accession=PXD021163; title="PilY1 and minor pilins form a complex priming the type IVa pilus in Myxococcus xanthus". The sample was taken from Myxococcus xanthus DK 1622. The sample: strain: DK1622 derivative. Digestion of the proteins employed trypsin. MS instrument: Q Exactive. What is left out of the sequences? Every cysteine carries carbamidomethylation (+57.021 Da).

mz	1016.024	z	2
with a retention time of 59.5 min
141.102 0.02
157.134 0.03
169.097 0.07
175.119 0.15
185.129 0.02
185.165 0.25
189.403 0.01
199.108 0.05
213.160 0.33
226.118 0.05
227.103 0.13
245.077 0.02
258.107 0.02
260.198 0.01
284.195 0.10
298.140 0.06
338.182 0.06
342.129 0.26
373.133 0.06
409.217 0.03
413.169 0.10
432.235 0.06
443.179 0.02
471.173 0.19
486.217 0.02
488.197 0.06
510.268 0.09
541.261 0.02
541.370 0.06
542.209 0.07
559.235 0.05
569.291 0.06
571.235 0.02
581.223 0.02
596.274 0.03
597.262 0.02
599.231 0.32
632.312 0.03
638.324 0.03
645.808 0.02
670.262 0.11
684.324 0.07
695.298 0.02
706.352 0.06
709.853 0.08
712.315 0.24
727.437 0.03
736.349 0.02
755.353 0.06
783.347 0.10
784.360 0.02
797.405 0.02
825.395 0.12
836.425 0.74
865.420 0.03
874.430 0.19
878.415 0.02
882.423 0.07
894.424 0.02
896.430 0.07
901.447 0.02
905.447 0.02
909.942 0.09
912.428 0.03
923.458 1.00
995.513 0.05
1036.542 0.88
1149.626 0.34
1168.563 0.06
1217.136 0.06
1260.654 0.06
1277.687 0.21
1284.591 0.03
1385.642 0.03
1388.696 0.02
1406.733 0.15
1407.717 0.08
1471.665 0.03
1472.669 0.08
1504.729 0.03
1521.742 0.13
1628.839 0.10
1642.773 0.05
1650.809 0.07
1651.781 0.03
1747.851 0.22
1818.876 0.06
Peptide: IVAPEDEQILSPTQTAYR, probability 99%
Modified residues: none; Formula: C89H143N23O31; Explained intensity: 77%; Backbone bonds with an ion: 15 of 17; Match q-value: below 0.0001; Taxon: Myxococcus xanthus; Precursor neutral mass: 2030.033 Da; Order taken from the database: I1-V2, P12-T13
Labelled peaks: 923.458 y8, 1036.542 y9, 836.425 y7, 1149.626 y10, 213.160 b2, 599.231 int PEDEQ, 342.129 int PED, 185.165 a2, 712.315 int PEDEQI, 1747.851 y15, 1277.687 y11, 874.430 y15^2, 471.173 int PEDE, 1406.733 y12, 175.119 y1, 227.103 int PE, 1521.742 y13, 413.169 int APED, 284.195 b3, 510.268 y4, 909.942 y16^2, 169.097 int AP, 882.423 b8, 1650.809 y14, 373.133 int DEQ, 1818.876 y16, 1260.654 y11-17, 338.182 y2, 298.140 int APE, 199.108 int PT, 995.513 b9, 409.217 y3, 638.324 y5, 865.420 y15-18^2, 141.102 int AP-28, 258.107 int EQ, 736.349 b7-18, 905.447 y8-18, 901.447 y16-17^2, 486.217 int DEQI, 245.077 int ED